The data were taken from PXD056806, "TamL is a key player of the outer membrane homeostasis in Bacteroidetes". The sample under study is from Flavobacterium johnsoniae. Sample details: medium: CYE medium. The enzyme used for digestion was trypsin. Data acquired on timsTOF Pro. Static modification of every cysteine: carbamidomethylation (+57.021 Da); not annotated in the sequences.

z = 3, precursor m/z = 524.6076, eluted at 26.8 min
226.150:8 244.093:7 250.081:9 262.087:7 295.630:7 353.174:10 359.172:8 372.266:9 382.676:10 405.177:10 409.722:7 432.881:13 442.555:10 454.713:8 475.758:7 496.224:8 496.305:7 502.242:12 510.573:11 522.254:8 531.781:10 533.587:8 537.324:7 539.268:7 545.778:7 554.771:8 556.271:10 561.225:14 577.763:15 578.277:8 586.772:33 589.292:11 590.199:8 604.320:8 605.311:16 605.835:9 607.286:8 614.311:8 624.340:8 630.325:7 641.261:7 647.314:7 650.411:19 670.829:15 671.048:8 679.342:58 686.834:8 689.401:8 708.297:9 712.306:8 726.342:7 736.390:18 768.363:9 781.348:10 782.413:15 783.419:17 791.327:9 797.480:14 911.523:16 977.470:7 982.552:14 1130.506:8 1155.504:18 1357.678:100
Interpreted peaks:
- 537.324: y4
- 650.411: y5
- 670.829: y11-NH3++
- 679.342: y11++
- 797.480: y6
- 911.523: y7
- 982.552: y8
- 1357.678: y11
Peptide candidates: {"TITCNANFIRPHK": 0.99}
Precursor error: -1.8 ppm | Share of listed intensity explained: 31% | Source protein: Phosphatidate phosphatase APP1 catalytic domain-containing protein (Fjoh_1861, A5FIS0) | Organism: Flavobacterium johnsoniae | Precursor neutral mass: 1570.801 Da